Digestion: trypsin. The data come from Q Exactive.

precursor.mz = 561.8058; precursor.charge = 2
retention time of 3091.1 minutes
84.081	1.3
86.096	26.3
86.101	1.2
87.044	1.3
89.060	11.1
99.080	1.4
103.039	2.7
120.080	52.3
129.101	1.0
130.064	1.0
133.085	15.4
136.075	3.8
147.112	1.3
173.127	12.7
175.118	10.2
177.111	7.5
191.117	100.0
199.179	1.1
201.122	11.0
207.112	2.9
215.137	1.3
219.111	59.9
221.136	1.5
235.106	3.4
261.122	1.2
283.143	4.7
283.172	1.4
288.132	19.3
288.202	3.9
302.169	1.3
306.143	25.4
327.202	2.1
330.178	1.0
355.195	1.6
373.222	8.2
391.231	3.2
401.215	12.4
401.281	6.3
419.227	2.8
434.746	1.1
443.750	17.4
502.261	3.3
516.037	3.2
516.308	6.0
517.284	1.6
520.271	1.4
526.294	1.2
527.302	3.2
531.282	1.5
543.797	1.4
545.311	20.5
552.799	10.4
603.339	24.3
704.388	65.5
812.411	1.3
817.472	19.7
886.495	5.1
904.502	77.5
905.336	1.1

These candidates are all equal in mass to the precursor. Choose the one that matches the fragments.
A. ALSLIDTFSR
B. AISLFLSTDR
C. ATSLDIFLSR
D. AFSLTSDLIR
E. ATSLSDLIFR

Which one? D, AFSLTSDLIR. b and y ions matched: 2 for A, 2 for B, 2 for C, 13 for D and 2 for E.

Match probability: 99%
Fragment matches: y1 175.118 | y2 288.202 | y3 401.281 | y4 516.308 | y5 603.339 | y5++ 302.169 | y6 704.388 | y7 817.472 | y8 904.502 | y9++ 526.294 | b2 219.111 | b3 306.143 | b4 419.227 | b5 520.271 | y8-H2O 886.495 | y8-H2O++ 443.750 | y9-H2O++ 517.284 | b3-H2O 288.132 | b4-H2O 401.215 | b5-H2O 502.261 | a2 191.117 | a4 391.231 | precursor-H2O++ 552.799 | int SL-CO 173.127 | int SL 201.122 | int FS-CO 207.112 | int LT 215.137 | int FS 235.106 | imm L/I 86.096 | imm F 120.080